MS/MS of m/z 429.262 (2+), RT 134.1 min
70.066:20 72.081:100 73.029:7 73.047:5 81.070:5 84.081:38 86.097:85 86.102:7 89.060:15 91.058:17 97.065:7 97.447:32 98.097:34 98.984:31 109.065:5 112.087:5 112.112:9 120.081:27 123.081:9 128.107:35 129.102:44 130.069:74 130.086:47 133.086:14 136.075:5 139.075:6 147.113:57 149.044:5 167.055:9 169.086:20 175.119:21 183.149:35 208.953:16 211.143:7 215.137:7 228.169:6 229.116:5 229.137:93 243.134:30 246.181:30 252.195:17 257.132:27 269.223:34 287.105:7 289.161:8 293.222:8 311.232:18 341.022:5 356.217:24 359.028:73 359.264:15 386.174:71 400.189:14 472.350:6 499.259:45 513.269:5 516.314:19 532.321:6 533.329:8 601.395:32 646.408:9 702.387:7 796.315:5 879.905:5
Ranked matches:
1. [+26.0157]-VMELLVK 0.90
PTMs: an acetaldehyde adduct on the N-terminus
Theoretical neutral mass: 856.5092 Da
Bond coverage: 5 of 6
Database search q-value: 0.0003
Protein's organism: Mus musculus
Order not fixed by the main ion series: V1-M2
Marked peaks: {"immonium V": 72.081, "a2": 229.137, "immonium L/I": 86.097, "b3": 386.174, "y1": 147.113, "y1-NH3": 130.086, "b4": 499.259, "y1-H2O": 129.102, "immonium K-NH3": 84.081, "a1": 98.097, "y5": 601.395, "internal EL": 243.134, "y2": 246.181, "b2": 257.132, "internal ELL": 356.217, "y3": 359.264, "internal EL-CO": 215.137, "y4": 472.350, "y2-H2O": 228.169}

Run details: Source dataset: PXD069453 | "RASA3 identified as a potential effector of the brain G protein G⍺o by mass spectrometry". Source species: Mus musculus. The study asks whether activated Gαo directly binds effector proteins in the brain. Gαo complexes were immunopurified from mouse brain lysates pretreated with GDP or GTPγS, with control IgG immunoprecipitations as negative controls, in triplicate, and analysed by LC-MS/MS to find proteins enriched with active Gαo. Sample details: material: whole brain lysate immunoprecipitate; treatment: control IgG IP; extract: gel plug in-gel tryptic digest. Cleavage enzyme: trypsin. MS/MS on Q Exactive Plus, fragmentation by HCD.